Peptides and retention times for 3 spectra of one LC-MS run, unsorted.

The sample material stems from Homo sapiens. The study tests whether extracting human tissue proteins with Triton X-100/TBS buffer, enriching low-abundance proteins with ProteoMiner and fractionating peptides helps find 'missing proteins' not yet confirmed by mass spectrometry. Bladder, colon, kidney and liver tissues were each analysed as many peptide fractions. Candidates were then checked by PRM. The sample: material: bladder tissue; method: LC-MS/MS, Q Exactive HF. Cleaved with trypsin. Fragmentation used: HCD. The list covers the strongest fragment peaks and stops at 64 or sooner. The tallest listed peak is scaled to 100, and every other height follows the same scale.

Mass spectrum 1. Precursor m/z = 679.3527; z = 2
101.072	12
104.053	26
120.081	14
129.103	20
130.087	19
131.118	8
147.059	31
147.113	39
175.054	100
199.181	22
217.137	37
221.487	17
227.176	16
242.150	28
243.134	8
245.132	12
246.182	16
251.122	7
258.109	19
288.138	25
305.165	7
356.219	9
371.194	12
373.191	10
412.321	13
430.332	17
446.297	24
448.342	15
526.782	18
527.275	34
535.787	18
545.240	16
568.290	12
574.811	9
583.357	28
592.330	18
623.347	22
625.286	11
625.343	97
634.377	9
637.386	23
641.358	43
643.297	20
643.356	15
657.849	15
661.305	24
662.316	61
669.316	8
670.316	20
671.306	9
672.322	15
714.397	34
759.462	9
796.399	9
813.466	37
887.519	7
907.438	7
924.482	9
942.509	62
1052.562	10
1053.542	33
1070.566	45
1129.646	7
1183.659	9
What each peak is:
| m/z | ion |
|---|---|
| 175.054 | b1 |
| 942.509 | y8 |
| 1070.566 | y9 |
| 147.113 | y1 |
| 813.466 | y7 |
| 714.397 | y6 |
| 527.275 | y9-NH3^2 |
| 1053.542 | y9-NH3 |
| 147.059 | a1 |
| 242.150 | internal IQ |
| 583.357 | y5 |
| 104.053 | imm(M) |
| 288.138 | b2 |
| 446.297 | y4 |
| 129.103 | y1-H2O |
| 258.109 | internal QE |
| 130.087 | y1-NH3 |
| 592.330 | y10^2 |
| 535.787 | y9^2 |
| 526.782 | y9-H2O^2 |
| 246.182 | y2 |
| 545.240 | b4 |
| 371.194 | internal IQE |
| 101.072 | imm(Q) |
| 1052.562 | y9-H2O |
| 1183.659 | y10 |
Putative IDs:
* [+43.0058]-MIQEVMHSLVK | 99%
Probable second peptide in the scan: LLEIQSLLDAIK (2+), giving b2 227.176, b3 356.219, y7 759.462, y8 887.519, y10 1129.646
tR = 105.7 min

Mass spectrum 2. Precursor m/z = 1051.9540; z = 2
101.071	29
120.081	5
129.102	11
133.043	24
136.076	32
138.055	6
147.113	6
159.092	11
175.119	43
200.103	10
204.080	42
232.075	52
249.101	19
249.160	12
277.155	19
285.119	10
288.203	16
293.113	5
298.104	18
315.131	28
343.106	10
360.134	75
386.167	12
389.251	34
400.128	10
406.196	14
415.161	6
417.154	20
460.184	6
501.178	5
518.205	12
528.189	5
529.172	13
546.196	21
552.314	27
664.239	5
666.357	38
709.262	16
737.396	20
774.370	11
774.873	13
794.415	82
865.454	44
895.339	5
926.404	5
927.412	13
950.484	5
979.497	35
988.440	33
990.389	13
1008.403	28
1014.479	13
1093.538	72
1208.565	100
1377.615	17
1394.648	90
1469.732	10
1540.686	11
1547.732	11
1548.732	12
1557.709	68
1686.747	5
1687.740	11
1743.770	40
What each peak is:
| m/z | ion |
|---|---|
| 1208.565 | y11 |
| 1394.648 | y12 |
| 794.415 | y7 |
| 360.134 | b3 |
| 1093.538 | y10 |
| 1557.709 | y13 |
| 232.075 | b2 |
| 865.454 | y8 |
| 175.119 | y1 |
| 204.080 | a2 |
| 1743.770 | y15 |
| 666.357 | y5 |
| 979.497 | y9 |
| 389.251 | y3 |
| 136.076 | imm(Y) |
| 101.071 | imm(Q) |
| 315.131 | internal QGE |
| 552.314 | y4 |
| 133.043 | a1 |
| 546.196 | b5 |
| 417.154 | b4 |
| 737.396 | y6 |
| 1377.615 | y12-NH3 |
| 288.203 | y2 |
| 709.262 | b6 |
| 927.412 | y16-H2O^2 |
| 529.172 | b5-NH3 |
| 386.167 | internal AQGE |
| 518.205 | a5 |
| 159.092 | imm(W) |
| 1540.686 | y13-NH3 |
| 343.106 | b3-NH3 |
| 400.128 | b4-NH3 |
| 200.103 | internal AQ |
| 528.189 | b5-H2O |
| 1686.747 | y14 |
| 293.113 | internal EY |
| 895.339 | b7 |
Putative IDs:
* C[+57.0215]AQGEYWDNNAGANYTLR | 99%
tR = 57.2 min

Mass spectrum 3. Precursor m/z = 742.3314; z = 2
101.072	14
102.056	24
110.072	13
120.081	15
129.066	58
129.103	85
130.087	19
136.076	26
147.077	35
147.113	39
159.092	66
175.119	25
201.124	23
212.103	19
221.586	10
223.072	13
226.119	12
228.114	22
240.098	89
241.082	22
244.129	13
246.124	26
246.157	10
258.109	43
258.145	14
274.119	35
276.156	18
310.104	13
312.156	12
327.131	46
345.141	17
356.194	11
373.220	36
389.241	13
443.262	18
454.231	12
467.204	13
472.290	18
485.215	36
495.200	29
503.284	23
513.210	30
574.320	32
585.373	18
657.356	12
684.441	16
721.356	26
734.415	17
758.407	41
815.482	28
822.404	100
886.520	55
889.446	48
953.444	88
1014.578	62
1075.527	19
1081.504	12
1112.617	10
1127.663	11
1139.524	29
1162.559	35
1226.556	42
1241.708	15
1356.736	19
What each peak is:
| m/z | ion |
|---|---|
| 822.404 | y7 |
| 240.098 | b2-H2O |
| 953.444 | y8 |
| 129.103 | y1-H2O |
| 159.092 | imm(W) |
| 889.446 | y8-CH4SO |
| 327.131 | b3-H2O |
| 258.109 | b2 |
| 1226.556 | y10 |
| 758.407 | y7-CH4SO |
| 147.113 | y1 |
| 274.119 | internal SW |
| 1162.559 | y10-CH4SO |
| 574.320 | y5 |
| 513.210 | b4-H2O |
| 1139.524 | y9 |
| 246.124 | internal SW-CO |
| 721.356 | y6 |
| 102.056 | a1 |
| 503.284 | y4 |
| 241.082 | b2-NH3 |
| 130.087 | y1-NH3 |
| 1075.527 | y9-CH4SO |
| 276.156 | y2 |
| 345.141 | b3 |
| 258.145 | y2-H2O |
| 101.072 | imm(Q) |
| 389.241 | y3 |
| 657.356 | y6-CH4SO |
Putative IDs:
* EQSWMTM[+15.9949]ANLEK | 99%
tR = 53.3 min